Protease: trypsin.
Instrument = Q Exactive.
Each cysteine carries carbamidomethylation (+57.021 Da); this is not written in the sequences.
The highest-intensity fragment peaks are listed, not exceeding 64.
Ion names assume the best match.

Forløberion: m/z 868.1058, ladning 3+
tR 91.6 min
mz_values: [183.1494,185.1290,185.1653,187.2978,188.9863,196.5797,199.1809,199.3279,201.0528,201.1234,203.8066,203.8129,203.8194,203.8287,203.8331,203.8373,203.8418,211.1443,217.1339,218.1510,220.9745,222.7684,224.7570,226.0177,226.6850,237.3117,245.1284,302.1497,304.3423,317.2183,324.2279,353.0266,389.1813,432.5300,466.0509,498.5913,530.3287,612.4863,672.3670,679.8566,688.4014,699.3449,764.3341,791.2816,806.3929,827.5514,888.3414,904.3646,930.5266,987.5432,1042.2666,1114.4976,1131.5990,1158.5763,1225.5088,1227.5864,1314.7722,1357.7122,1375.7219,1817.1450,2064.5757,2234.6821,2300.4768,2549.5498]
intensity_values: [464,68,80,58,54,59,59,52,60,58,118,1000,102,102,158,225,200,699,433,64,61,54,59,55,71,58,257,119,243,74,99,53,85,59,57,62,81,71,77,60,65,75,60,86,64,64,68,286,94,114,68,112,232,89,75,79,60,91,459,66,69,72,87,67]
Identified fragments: y(2)-NH3+ 201.1234 | y(2)+ 218.1510 | PFG internal 302.1497 | y(3)+ 317.2183 | IPL internal 324.2279 | PFGS internal 389.1813 | y(6)+ 530.3287 | y(15)-NH3++ 679.8566 | b(6)+ 791.2816 | b(7)+ 904.3646 | y(10)+ 930.5266 | y(11)+ 987.5432 | b(9)+ 1114.4976 | y(13)+ 1131.5990 | b(10)+ 1227.5864 | y(15)-H2O+ 1357.7122 | y(15)+ 1375.7219
Candidates, best first:
1. LCNDQCIPLIPFGSGTGLEGGVVAK, 0.90
PTMs: only the fixed ones; Calculated mass: 2601.2931 Da; Error: +1.0 ppm; Explained intensity: 26%; Bond coverage: 10 of 24; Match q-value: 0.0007; Residues whose order the peaks leave open: L1-C6, P8-L9, P11-F12, G13-S14, T16-E19, G20-V22, A24-K25